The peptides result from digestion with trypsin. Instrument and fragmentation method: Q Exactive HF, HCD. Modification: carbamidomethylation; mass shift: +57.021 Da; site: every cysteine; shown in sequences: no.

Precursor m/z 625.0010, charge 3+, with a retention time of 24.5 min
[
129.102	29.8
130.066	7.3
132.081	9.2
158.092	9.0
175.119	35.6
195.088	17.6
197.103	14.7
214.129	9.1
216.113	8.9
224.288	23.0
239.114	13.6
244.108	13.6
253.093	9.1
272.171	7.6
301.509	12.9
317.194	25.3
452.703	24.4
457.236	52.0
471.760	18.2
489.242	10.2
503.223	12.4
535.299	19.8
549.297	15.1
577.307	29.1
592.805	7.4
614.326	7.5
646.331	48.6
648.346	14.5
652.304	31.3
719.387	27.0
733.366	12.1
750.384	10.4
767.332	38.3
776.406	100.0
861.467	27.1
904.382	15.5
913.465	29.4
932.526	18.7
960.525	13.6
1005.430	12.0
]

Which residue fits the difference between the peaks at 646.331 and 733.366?
Spacing 87.035 -> serine (S), residue mass 87.032.

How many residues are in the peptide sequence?
Length: 18 residues.

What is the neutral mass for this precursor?
That works out to 1871.981 Da: (m/z − 1.00728) × 3.

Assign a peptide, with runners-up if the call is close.
GRFVADSKVHGAAPAAYR
Match confidence: 99%
Could also be: none

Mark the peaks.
{"158.092": "y1-NH3+", "175.119": "y1+", "195.088": "int(HG)", "197.103": "b2-NH3+", "214.129": "b2+", "457.236": "y9++", "471.760": "b9-H2O++", "549.297": "b10++", "577.307": "y5+", "646.331": "b6+", "648.346": "y6+", "719.387": "y7+", "733.366": "b7+", "776.406": "y8+", "913.465": "y9+", "932.526": "a9+", "960.525": "b9+"}

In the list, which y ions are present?
y1, y5, y6, y7, y8 and y9.